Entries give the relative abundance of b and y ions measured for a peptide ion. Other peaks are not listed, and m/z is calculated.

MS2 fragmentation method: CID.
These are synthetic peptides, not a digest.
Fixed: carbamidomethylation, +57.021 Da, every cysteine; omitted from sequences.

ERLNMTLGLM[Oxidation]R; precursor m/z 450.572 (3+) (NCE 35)
pk 143.58 1.0 = b2^2
pk 161.58 0.1 = y2^2
pk 175.12 2.7 = y1
pk 200.12 0.4 = b3^2
pk 218.12 2.0 = y3^2
pk 246.63 7.4 = y4^2
pk 257.14 0.1 = b4^2
pk 286.15 0.9 = b2
pk 303.18 20.2 = y5^2
pk 322.15 9.4 = y2
pk 353.70 8.3 = y6^2
pk 373.19 34.5 = b6^2
pk 399.24 1.1 = b3
pk 419.22 2.4 = y7^2
pk 429.73 62.6 = b7^2
pk 435.24 19.8 = y3
pk 458.24 2.8 = b8^2
pk 476.24 0.6 = y8^2
pk 492.26 100.0 = y4
pk 513.28 2.8 = b4
pk 514.78 3.0 = b9^2
pk 532.78 0.9 = y9^2
pk 588.30 3.9 = b10^2
pk 605.34 39.2 = y5
pk 610.83 1.0 = y10^2
pk 644.32 7.6 = b5
pk 706.39 4.8 = y6
pk 745.37 12.3 = b6
pk 858.45 3.5 = b7
pk 915.47 0.7 = b8

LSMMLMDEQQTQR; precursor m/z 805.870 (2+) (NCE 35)
pk 303.18 7.8 = y2
pk 332.16 9.3 = b3
pk 395.20 0.1 = y6^2
pk 404.23 28.3 = y3
pk 452.71 0.2 = y7^2
pk 463.20 11.3 = b4
pk 518.23 2.2 = y8^2
pk 532.28 32.6 = y4
pk 574.77 4.1 = y9^2
pk 576.29 28.7 = b5
pk 640.29 9.5 = y10^2
pk 660.34 35.1 = y5
pk 705.81 25.0 = y11^2
pk 707.33 16.2 = b6
pk 749.33 3.0 = y12^2
pk 789.38 25.8 = y6
pk 822.36 9.8 = b7
pk 904.41 90.1 = y7
pk 951.40 10.8 = b8
pk 1035.45 100.0 = y8
pk 1079.46 16.9 = b9
pk 1148.54 39.8 = y9
pk 1207.52 22.4 = b10
pk 1279.58 9.6 = y10
pk 1308.56 7.5 = b11
pk 1410.62 1.6 = y11
pk 1436.62 9.2 = b12
pk 1497.65 0.1 = y12

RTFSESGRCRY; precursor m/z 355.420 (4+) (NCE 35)
pk 129.58 2.6 = b2^2
pk 182.08 5.2 = y1
pk 203.12 2.0 = b3^2
pk 218.78 0.2 = y4^3
pk 237.78 1.5 = y5^3
pk 246.63 6.6 = b4^2
pk 249.61 2.3 = y3^2
pk 258.16 14.2 = b2
pk 266.79 6.6 = y6^3
pk 307.82 2.0 = b8^3
pk 311.15 5.6 = b5^2
pk 327.66 9.2 = y4^2
pk 338.18 29.4 = y2
pk 338.82 28.1 = y8^3
pk 356.17 3.3 = y5^2
pk 361.17 0.9 = b9^3
pk 383.18 3.4 = b7^2
pk 387.84 10.2 = y9^3
pk 399.69 100.0 = y6^2
pk 405.22 31.0 = b3
pk 421.52 0.9 = y10^3
pk 461.23 0.8 = b8^2
pk 464.21 45.9 = y7^2
pk 492.26 6.9 = b4
pk 498.21 4.2 = y3
pk 507.72 21.5 = y8^2
pk 541.25 0.2 = b9^2
pk 581.26 1.1 = y9^2
pk 621.30 1.3 = b5
pk 631.78 0.6 = y10^2

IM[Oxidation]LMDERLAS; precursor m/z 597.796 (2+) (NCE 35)
pk 177.09 0.6 = y2
pk 261.13 21.8 = b2
pk 288.16 0.3 = y5^2
pk 290.17 0.7 = y3
pk 374.21 20.4 = b3
pk 411.19 0.9 = y7^2
pk 446.27 7.9 = y4
pk 453.21 10.0 = b7^2
pk 467.74 1.4 = y8^2
pk 505.25 6.9 = b4
pk 509.76 39.7 = b8^2
pk 541.25 11.3 = y9^2
pk 545.28 100.0 = b9^2
pk 575.31 19.9 = y5
pk 620.28 12.6 = b5
pk 690.34 29.6 = y6
pk 749.32 2.5 = b6
pk 821.38 35.7 = y7
pk 905.42 7.5 = b7
pk 934.47 98.6 = y8
pk 1018.51 8.4 = b8
pk 1081.50 3.4 = y9
pk 1089.54 2.4 = b9

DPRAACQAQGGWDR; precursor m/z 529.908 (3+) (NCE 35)
pk 175.12 2.0 = y1
pk 185.10 0.2 = b3^2
pk 213.09 0.1 = b2
pk 256.13 0.3 = b5^2
pk 267.13 0.3 = y4^2
pk 290.15 3.5 = y2
pk 295.64 0.2 = y5^2
pk 336.15 6.2 = b6^2
pk 359.67 10.5 = y6^2
pk 369.19 2.2 = b3
pk 395.19 5.9 = y7^2
pk 400.18 22.4 = b7^2
pk 435.70 84.1 = b8^2
pk 440.23 1.5 = b4
pk 459.21 4.1 = y8^2
pk 476.23 6.7 = y3
pk 499.73 100.0 = b9^2
pk 511.26 8.6 = b5
pk 533.25 0.5 = y4
pk 539.23 4.4 = y9^2
pk 556.75 8.6 = b11^2
pk 574.75 0.6 = y10^2
pk 590.27 77.1 = y5
pk 610.27 0.7 = y11^2
pk 649.79 4.8 = b12^2
pk 671.29 4.4 = b6
pk 688.32 0.5 = y12^2
pk 707.30 3.3 = b13^2
pk 718.33 42.1 = y6
pk 736.84 0.3 = y13^2
pk 789.36 9.5 = y7
pk 799.35 6.9 = b7
pk 870.39 7.3 = b8
pk 917.42 1.6 = y8
pk 998.45 0.4 = b9
pk 1055.47 0.1 = b10
pk 1077.45 0.1 = y9
pk 1112.49 0.1 = b11

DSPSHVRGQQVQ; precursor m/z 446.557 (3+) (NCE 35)
pk 147.08 10.0 = y1
pk 203.07 2.8 = b2
pk 246.14 1.8 = y2
pk 300.12 0.3 = b3
pk 312.14 0.2 = b6^2
pk 358.20 0.4 = y6^2
pk 374.20 0.7 = y3
pk 387.15 0.5 = b4
pk 390.19 0.8 = b7^2
pk 407.73 3.0 = y7^2
pk 418.70 2.5 = b8^2
pk 476.26 0.5 = y8^2
pk 482.73 0.8 = b9^2
pk 502.26 0.5 = y4
pk 519.78 1.6 = y9^2
pk 524.21 0.6 = b5
pk 546.76 10.1 = b10^2
pk 559.28 3.1 = y5
pk 568.30 17.3 = y10^2
pk 596.30 100.0 = b11^2
pk 611.82 0.7 = y11^2
pk 623.28 0.1 = b6
pk 715.38 0.1 = y6
pk 779.38 0.1 = b7
pk 814.45 0.1 = y7
pk 836.40 0.1 = b8
pk 964.46 0.1 = b9
pk 1092.52 0.1 = b10

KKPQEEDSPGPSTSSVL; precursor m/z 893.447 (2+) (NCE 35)
pk 257.20 0.5 = b2
pk 471.73 0.3 = b8^2
pk 482.31 1.9 = b4
pk 506.28 0.8 = y5
pk 520.26 0.1 = b9^2
pk 593.31 1.0 = y6
pk 597.29 4.8 = b11^2
pk 611.35 2.8 = b5
pk 640.81 2.1 = b12^2
pk 690.37 3.8 = y7
pk 691.33 5.9 = b13^2
pk 734.85 8.8 = b14^2
pk 740.39 6.2 = b6
pk 747.39 2.6 = y8
pk 778.37 18.3 = b15^2
pk 827.90 100.0 = b16^2
pk 829.40 10.4 = y16^2
pk 844.44 37.0 = y9
pk 855.42 32.9 = b7
pk 931.47 33.3 = y10
pk 942.45 29.4 = b8
pk 1039.51 1.4 = b9
pk 1046.50 2.5 = y11
pk 1096.53 5.6 = b10
pk 1175.54 2.0 = y12
pk 1193.58 0.1 = b11
pk 1280.61 3.8 = b12
pk 1304.59 2.1 = y13
pk 1381.66 2.6 = b13
pk 1432.64 0.3 = y14
pk 1468.69 0.1 = b14
pk 1529.70 16.2 = y15
pk 1657.79 0.5 = y16

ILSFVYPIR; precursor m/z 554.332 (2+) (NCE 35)
pk 175.12 1.1 = y1
pk 227.18 22.0 = b2
pk 274.66 0.1 = y4^2
pk 288.20 1.3 = y2
pk 314.21 7.6 = b3
pk 324.20 0.2 = y5^2
pk 385.26 20.4 = y3
pk 397.73 1.0 = y6^2
pk 441.25 6.0 = y7^2
pk 461.28 6.6 = b4
pk 497.79 1.9 = y8^2
pk 548.32 51.3 = y4
pk 560.34 3.0 = b5
pk 647.39 28.1 = y5
pk 723.41 11.8 = b6
pk 794.46 16.8 = y6
pk 820.46 0.7 = b7
pk 881.49 100.0 = y7
pk 933.54 2.1 = b8
pk 994.57 1.8 = y8

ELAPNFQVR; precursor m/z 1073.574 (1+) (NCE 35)
pk 314.17 1.8 = b3
pk 402.25 3.0 = y3
pk 411.22 0.2 = b4
pk 549.31 5.4 = y4
pk 663.36 1.2 = y5
pk 672.34 2.5 = b6
pk 760.41 16.8 = y6
pk 800.39 2.7 = b7
pk 831.45 10.6 = y7
pk 899.46 1.1 = b8
pk 944.53 100.0 = y8

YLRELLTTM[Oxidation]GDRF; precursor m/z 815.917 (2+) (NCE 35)
pk 277.15 2.8 = b2
pk 322.19 45.4 = y2
pk 422.19 1.1 = y7^2
pk 433.26 7.1 = b3
pk 437.21 1.7 = y3
pk 445.26 5.2 = b7^2
pk 494.24 9.4 = y4
pk 535.27 3.9 = y9^2
pk 562.30 9.3 = b4
pk 569.30 24.8 = b9^2
pk 641.27 3.1 = y5
pk 655.33 6.8 = b11^2
pk 675.38 9.1 = b5
pk 733.38 48.6 = b12^2
pk 742.32 100.0 = y6
pk 788.47 31.5 = b6
pk 843.37 12.7 = y7
pk 889.51 10.7 = b7
pk 956.45 8.7 = y8
pk 990.56 8.1 = b8
pk 1069.53 10.7 = y9
pk 1137.60 5.0 = b9
pk 1194.62 2.1 = b10
pk 1198.58 10.4 = y10
pk 1309.65 37.5 = b11
pk 1354.68 0.1 = y11
pk 1465.75 0.2 = b12

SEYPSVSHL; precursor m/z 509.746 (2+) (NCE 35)
pk 217.08 38.5 = b2
pk 228.13 0.1 = y4^2
pk 269.16 0.6 = y2
pk 320.18 1.5 = y6^2
pk 356.19 5.7 = y3
pk 380.15 49.5 = b3
pk 401.71 49.8 = y7^2
pk 444.20 3.3 = b8^2
pk 455.26 1.2 = y4
pk 466.23 0.7 = y8^2
pk 477.20 2.4 = b4
pk 542.29 3.4 = y5
pk 564.23 0.6 = b5
pk 639.35 100.0 = y6
pk 663.30 3.5 = b6
pk 750.33 0.5 = b7
pk 802.41 63.5 = y7
pk 887.39 0.5 = b8

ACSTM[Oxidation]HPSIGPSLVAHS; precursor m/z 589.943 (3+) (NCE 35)
pk 207.11 0.1 = y4^2
pk 232.08 6.7 = b2
pk 243.11 1.3 = y2
pk 307.17 0.2 = y6^2
pk 314.15 1.6 = y3
pk 319.11 1.3 = b3
pk 352.63 0.3 = b6^2
pk 355.70 5.4 = y7^2
pk 384.21 3.2 = y8^2
pk 401.15 0.5 = b7^2
pk 413.21 2.4 = y4
pk 420.15 0.3 = b4
pk 440.75 1.2 = y9^2
pk 444.67 1.2 = b8^2
pk 484.26 1.1 = y10^2
pk 501.21 5.4 = b9^2
pk 526.30 3.3 = y5
pk 529.72 3.9 = b10^2
pk 532.79 8.1 = y11^2
pk 578.25 17.8 = b11^2
pk 601.32 1.6 = y12^2
pk 613.33 2.6 = y6
pk 621.77 0.6 = b12^2
pk 674.84 3.7 = y13^2
pk 678.31 1.0 = b13^2
pk 704.25 3.5 = b6
pk 710.38 6.3 = y7
pk 725.36 9.4 = y14^2
pk 727.84 1.0 = b14^2
pk 763.36 2.1 = b15^2
pk 767.40 16.4 = y8
pk 768.88 100.0 = y15^2
pk 801.30 0.4 = b7
pk 831.89 0.6 = b16^2
pk 880.49 1.4 = y9
pk 888.33 0.6 = b8
pk 967.52 0.7 = y10
pk 1001.42 2.1 = b9
pk 1058.44 1.7 = b10
pk 1064.57 1.5 = y11
pk 1201.63 0.1 = y12
pk 1242.52 0.1 = b12

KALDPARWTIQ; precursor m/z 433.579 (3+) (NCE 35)
pk 147.08 90.7 = y1
pk 157.12 0.3 = b3^2
pk 200.14 0.5 = b2
pk 260.16 11.0 = y2
pk 263.16 2.1 = b5^2
pk 298.67 4.4 = b6^2
pk 313.22 1.2 = b3
pk 352.20 0.3 = y5^2
pk 361.21 2.4 = y3
pk 376.72 11.6 = b7^2
pk 428.25 1.2 = b4
pk 436.24 0.1 = y7^2
pk 469.76 6.9 = b8^2
pk 520.29 42.7 = b9^2
pk 525.30 3.3 = b5
pk 547.29 3.7 = y4
pk 550.30 0.5 = y9^2
pk 585.82 100.0 = y10^2
pk 596.34 0.6 = b6
pk 703.39 4.5 = y5
pk 752.44 0.9 = b7
pk 774.43 0.2 = y6
pk 871.48 0.1 = y7
pk 938.52 0.3 = b8
pk 986.51 0.2 = y8
pk 1039.57 0.3 = b9

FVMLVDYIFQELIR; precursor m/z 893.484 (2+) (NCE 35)
pk 288.20 26.6 = y2
pk 378.18 17.5 = b3
pk 401.29 18.0 = y3
pk 459.77 0.8 = y7^2
pk 491.27 18.2 = b4
pk 530.33 30.4 = y4
pk 590.34 31.3 = b5
pk 648.35 3.6 = y10^2
pk 658.39 37.9 = y5
pk 705.36 36.5 = b6
pk 770.42 44.1 = y12^2
pk 805.46 99.9 = y6
pk 868.43 37.2 = b7
pk 918.54 46.9 = y7
pk 981.51 57.8 = b8
pk 1081.60 42.2 = y8
pk 1128.58 16.2 = b9
pk 1196.63 100.0 = y9
pk 1256.64 22.7 = b10
pk 1295.70 41.0 = y10
pk 1385.68 24.1 = b11
pk 1408.78 6.5 = y11
pk 1498.77 40.6 = b12
pk 1539.82 4.8 = y12
pk 1611.85 25.5 = b13